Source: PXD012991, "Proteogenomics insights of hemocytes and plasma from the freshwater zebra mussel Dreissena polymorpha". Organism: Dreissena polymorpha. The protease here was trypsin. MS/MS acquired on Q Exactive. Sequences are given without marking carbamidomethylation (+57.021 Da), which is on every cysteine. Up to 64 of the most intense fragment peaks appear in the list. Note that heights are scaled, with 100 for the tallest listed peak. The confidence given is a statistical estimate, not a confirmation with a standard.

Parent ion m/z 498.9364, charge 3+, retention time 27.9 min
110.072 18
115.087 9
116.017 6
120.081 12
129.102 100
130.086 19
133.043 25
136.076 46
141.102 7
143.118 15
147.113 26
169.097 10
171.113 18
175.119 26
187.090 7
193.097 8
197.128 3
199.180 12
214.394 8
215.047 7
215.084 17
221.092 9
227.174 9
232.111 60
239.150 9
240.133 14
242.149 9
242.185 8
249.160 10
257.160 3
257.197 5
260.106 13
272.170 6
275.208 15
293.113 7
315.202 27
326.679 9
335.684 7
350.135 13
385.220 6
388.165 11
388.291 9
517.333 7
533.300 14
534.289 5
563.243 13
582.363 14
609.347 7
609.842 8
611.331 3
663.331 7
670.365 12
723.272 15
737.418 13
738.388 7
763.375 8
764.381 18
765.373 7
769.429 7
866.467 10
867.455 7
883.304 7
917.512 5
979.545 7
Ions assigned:
- y1-H2O, 129.102
- y1-NH3, 130.086
- a1, 133.043
- imm Y, 136.076
- y1, 147.113
- a2, 232.111
- y2-H2O, 257.197
- b2, 260.106
- y2, 275.208
- internal EGY, 350.135
- b3, 388.165
- y3, 388.291
- y4, 517.333
- internal YEIK, 534.289
- y10-H2O++, 609.347
- y10-NH3++, 609.842
- b5-H2O, 611.331
- y6, 737.418
- y7, 866.467
- y8, 979.545
Suggested sequence: CVQKLEGYEIKK
Match confidence: near certain
Close rivals: nothing close
Modified residues: only the fixed ones | Mass error: -2.6 ppm | Share of listed intensity explained: 47% | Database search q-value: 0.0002 | From protein: RRM domain-containing protein (DPMN_042834, A0A9D4HZ43) | Position in protein: 216-227 | Protein's organism: Dreissena polymorpha | Observed mass: 1493.787 Da | Order not shown by the fragments: C1-V2, G7-Y8